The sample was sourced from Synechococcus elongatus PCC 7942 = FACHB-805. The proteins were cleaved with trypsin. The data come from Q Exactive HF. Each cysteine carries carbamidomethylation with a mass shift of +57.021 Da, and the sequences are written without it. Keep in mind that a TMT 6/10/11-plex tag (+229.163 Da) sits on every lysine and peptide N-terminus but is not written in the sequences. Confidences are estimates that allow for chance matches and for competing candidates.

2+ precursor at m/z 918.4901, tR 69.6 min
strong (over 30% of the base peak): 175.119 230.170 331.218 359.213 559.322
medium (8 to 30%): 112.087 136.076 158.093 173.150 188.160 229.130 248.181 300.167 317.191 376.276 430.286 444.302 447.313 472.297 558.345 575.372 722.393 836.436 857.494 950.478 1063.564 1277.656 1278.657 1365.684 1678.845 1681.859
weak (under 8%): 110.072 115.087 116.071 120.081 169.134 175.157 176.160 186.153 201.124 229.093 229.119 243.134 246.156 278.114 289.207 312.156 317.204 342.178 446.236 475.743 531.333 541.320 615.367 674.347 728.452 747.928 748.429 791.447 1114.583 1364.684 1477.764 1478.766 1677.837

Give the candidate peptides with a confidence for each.
1. ELSYNNLVDLEAAR | very strong

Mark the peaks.
112.09 (imm(R-NH3)), 136.08 (imm(Y)), 158.09 (y1-NH3), 175.12 (y1), 201.12 (int(LS)), 229.09 (int(NN)), 229.12 (int(DL)), 229.13 (y2-NH3), 230.17 (cleaved tag), 243.13 (int(LE)), 246.16 (y2), 278.11 (int(YN)), 300.17 (y3-NH3), 317.19 (y3), 331.22 (a1), 342.18 (int(NNL)), 359.21 (b1), 444.30 (a2), 446.24 (y4), 472.30 (b2), 531.33 (a3), 541.32 (b3-H2O), 674.35 (y6), 722.39 (b4), 836.44 (b5), 950.48 (b6), 1063.56 (b7), 1114.58 (y10), 1277.66 (b9), 1278.66 (b9 iso1), 1364.68 (y12), 1365.68 (y12 iso1), 1477.76 (y13), 1478.77 (y13 iso1)
Probable co-eluting peptide: SLQGLEIGRPVDGLALDTDQAK [z=3] - 376.28 (y1), 430.29 (b2), 447.31 (y2), 558.35 (b3), 575.37 (y3), 615.37 (b4), 728.45 (b5), 791.45 (y5), 857.49 (b6)